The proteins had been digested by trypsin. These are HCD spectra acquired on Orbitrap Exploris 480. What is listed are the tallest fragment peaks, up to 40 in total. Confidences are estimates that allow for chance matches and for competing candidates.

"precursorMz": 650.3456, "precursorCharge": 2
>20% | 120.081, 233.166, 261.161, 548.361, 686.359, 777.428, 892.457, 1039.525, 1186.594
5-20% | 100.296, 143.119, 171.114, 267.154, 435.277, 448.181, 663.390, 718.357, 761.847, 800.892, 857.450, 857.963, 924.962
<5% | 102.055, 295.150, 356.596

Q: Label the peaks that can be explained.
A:
mz,ion
435.277,y3 +RFL
548.361,y4 +L
663.390,y5 +D
777.428,y6 +N
892.457,y7 +D
1039.525,y8 +F
1186.594,y9 +F
261.161,b2 +LF
233.166,a2
120.081,imm. F

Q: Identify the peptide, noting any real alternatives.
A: LFFDNDLRFL
Confidence: firm, 99%